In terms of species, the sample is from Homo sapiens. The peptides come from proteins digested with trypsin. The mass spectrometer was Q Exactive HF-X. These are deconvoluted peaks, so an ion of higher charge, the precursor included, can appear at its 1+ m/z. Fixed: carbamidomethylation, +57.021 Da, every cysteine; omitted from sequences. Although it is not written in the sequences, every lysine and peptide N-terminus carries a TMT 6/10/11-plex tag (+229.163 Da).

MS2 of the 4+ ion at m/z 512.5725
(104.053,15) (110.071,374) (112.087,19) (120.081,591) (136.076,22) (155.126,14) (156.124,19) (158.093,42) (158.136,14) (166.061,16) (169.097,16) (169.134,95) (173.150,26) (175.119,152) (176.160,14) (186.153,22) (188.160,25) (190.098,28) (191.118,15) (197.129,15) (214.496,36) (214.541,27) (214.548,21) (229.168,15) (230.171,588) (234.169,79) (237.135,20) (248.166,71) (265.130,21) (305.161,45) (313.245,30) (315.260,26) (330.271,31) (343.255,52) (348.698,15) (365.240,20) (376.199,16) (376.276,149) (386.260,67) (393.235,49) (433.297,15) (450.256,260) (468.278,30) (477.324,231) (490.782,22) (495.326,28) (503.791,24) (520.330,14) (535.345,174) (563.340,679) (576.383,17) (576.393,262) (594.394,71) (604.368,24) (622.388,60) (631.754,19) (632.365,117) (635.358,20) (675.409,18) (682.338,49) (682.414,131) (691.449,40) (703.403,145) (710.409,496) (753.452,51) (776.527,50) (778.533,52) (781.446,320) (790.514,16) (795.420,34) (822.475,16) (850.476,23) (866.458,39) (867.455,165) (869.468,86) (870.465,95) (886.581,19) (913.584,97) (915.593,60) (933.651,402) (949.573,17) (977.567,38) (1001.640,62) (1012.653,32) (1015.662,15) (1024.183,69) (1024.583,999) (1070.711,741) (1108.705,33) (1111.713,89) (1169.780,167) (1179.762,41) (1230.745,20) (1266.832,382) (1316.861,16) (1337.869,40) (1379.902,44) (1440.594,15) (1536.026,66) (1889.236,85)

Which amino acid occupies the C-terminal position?
Lysine, symbol K.

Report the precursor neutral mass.
It comes to 2046.261 Da, via (m/z − 1.00728) × 4.

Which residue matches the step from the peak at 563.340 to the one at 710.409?
Here the gap is 147.069, a match for phenylalanine (F) with its residue mass of 147.068.

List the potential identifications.
YGLFAPVHKVTK (0.99)

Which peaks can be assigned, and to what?
- immonium H, 110.071
- immonium F, 120.081
- immonium Y, 136.076
- AP internal, 169.097
- PV-CO internal, 169.134
- PV internal, 197.129
- intact tag, 230.171
- VH internal, 237.135
- a1, 365.240
- y1, 376.276
- b1, 393.235
- b2, 450.256
- y2, 477.324
- HK internal, 495.326
- a3, 535.345
- b3, 563.340
- y6-H2O++, 576.383
- y3, 576.393
- VHK internal, 594.394
- a4, 682.414
- PVHK internal, 691.449
- b4, 710.409
- a5, 753.452
- b5, 781.446
- y10-H2O++, 790.514
- y4, 933.651
- a7, 949.573
- b7, 977.567
- y5, 1070.711
- y6, 1169.780
- y7, 1266.832
- y8, 1337.869

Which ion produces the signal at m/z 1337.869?
Peak at m/z 1337.869, assigned y8: the last 8 residues (APVHKVTK), charge 1+.

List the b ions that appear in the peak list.
b1, b2, b3, b4, b5 and b7.

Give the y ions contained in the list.
y1, y2, y3, y4, y5, y6, y7 and y8.

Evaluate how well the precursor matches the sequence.
Theoretical m/z 512.5722; mass error +0.5 ppm.